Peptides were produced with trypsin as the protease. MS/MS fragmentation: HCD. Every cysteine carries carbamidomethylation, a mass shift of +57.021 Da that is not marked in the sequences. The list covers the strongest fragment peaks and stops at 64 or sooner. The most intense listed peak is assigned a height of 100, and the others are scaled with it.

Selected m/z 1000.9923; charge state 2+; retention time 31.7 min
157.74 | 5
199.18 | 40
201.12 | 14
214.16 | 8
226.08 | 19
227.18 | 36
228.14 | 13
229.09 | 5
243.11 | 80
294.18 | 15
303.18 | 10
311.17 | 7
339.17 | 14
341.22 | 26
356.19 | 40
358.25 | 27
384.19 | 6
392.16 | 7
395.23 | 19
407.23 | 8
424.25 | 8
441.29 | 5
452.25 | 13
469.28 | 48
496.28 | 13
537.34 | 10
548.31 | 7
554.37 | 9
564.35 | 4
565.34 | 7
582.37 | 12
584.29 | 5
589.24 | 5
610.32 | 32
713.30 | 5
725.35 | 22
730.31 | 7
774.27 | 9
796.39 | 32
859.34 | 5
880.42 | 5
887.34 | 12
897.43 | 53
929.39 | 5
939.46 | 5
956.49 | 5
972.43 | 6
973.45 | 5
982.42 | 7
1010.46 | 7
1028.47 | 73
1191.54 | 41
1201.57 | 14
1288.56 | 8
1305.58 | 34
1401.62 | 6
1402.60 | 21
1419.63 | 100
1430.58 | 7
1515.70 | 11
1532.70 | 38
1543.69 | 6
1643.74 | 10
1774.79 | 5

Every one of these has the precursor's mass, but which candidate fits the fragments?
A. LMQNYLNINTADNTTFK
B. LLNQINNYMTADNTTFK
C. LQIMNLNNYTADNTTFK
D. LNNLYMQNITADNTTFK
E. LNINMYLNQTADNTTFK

B: LLNQINNYMTADNTTFK.

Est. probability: 0.99
Interpreted peaks:
- 199.18: a2
- 227.18: b2
- 228.14: int. LN
- 229.09: int. NN
- 243.11: int. NQ
- 294.18: y2
- 341.22: b3
- 356.19: int. LNQ
- 392.16: int. NNY
- 395.23: y3
- 441.29: a4
- 452.25: b4-NH3
- 469.28: b4
- 496.28: y4
- 554.37: a5
- 564.35: b5-H2O
- 565.34: b5-NH3
- 582.37: b5
- 610.32: y5
- 725.35: y6
- 796.39: y7
- 880.42: y8-NH3
- 897.43: y8
- 956.49: b8-NH3
- 1010.46: y9-H2O
- 1028.47: y9
- 1191.54: y10
- 1288.56: y11-NH3
- 1305.58: y11
- 1401.62: y12-H2O
- 1402.60: y12-NH3
- 1419.63: y12
- 1515.70: y13-NH3
- 1532.70: y13
- 1643.74: y14-NH3
- 1774.79: y15